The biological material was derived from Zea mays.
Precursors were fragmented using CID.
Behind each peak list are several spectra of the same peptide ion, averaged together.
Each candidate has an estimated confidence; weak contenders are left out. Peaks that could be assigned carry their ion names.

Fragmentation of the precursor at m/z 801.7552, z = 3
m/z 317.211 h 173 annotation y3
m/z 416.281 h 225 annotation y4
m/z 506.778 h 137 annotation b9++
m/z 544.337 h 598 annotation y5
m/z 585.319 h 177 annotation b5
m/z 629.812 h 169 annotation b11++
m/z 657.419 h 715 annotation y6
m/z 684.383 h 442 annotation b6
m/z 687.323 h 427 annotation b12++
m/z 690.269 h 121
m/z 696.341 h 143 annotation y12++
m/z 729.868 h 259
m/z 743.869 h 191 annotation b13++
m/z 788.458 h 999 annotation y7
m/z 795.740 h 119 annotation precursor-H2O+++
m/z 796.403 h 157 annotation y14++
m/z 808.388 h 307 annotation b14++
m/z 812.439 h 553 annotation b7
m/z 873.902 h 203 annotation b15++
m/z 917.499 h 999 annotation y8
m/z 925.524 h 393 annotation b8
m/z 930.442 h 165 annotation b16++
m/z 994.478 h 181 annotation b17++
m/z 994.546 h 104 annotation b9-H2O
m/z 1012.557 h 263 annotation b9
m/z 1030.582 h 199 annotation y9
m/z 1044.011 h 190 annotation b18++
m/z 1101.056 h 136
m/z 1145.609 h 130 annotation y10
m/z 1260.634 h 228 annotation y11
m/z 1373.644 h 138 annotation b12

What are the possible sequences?
* LKVEDVQLSMDDLEMIQVIGK, probability 0.99

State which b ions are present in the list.
b5, b6, b7, b8, b9, b11, b12, b13, b14, b15, b16, b17 and b18.